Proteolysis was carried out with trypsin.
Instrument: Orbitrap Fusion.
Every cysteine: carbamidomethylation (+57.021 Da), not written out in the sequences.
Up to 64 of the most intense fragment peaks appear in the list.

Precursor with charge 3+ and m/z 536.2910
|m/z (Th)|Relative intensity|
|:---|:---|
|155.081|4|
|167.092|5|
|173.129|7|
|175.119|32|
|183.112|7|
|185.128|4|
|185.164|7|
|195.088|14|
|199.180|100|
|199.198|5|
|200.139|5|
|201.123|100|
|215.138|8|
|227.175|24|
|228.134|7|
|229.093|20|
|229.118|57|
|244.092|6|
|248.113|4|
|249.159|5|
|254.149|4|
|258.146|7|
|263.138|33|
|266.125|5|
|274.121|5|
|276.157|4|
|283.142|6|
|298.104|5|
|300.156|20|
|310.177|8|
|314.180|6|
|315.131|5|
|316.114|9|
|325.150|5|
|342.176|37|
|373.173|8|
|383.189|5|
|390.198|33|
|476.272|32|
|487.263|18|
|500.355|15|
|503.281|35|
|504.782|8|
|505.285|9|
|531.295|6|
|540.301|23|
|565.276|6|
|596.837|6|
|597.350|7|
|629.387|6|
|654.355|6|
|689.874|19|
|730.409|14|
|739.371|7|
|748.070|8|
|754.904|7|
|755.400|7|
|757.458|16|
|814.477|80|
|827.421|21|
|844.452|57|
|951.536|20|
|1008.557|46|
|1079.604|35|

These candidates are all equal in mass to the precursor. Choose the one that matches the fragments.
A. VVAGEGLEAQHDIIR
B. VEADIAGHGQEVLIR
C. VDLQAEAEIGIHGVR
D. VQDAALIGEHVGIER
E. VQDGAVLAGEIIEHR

Option B: VEADIAGHGQEVLIR.

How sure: 99%
Fragment ions: int GH-CO 167.092; y1 175.119; int IA 185.128; int GH 195.088; int LI-CO 199.180; a2 201.123; int LI 227.175; b2 229.118; int AGH 266.125; int EAD-H2O 298.104; b3 300.156; int GQE 315.131; int EAD 316.114; y8²⁺ 476.272; y4 500.355; y9²⁺ 504.782; y9²⁺ 13C 505.285; y10-H2O²⁺ 531.295; y10²⁺ 540.301; y11²⁺ 596.837; y12²⁺ 654.355; y13²⁺ 689.874; y6 757.458; y7 814.477; y8 951.536; y9 1008.557; y10 1079.604